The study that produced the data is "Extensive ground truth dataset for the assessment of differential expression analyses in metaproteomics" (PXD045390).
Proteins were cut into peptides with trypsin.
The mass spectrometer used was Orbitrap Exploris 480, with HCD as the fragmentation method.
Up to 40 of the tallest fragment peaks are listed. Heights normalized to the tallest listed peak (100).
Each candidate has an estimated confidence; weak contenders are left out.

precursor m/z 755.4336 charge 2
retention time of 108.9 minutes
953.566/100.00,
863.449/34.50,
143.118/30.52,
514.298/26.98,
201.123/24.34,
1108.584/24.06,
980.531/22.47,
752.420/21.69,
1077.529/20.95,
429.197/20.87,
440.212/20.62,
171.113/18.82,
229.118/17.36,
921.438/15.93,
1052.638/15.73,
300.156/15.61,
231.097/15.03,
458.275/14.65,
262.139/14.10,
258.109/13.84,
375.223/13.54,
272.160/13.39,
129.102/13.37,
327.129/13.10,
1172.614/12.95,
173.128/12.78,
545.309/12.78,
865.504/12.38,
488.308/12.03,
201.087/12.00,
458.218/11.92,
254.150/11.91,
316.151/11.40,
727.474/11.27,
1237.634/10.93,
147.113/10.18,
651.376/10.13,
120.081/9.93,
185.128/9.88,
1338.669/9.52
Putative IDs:
1) SIDAAVPEPLVSALK | fairly high
Modifications: none; Monoisotopic mass: 1508.8450 Da; Error: +5.1 ppm; Share of listed intensity explained: 36%; Bond coverage: 6 of 14; Order taken from the database: S1-I2, P7-E8, P9-L14
Fragment matches: 147.113 y1 | 727.474 y7 | 953.566 y9 | 1052.638 y10 | 201.123 b2 | 316.151 b3 | 458.218 b5 | 129.102 y1-H2O | 440.212 b5-H2O | 173.128 a2 | 258.109 internal DAA | 300.156 internal IDA
Likely co-fragmented peptide: GLTEQDITYLLDK, 2+, precursor 754.89. Ions: 171.113 b2 | 262.139 y2 | 272.160 b3 | 375.223 y3 | 488.308 y4 | 752.420 y6 | 865.504 y7 | 980.531 y8 | 1108.584 y9 | 1237.634 y10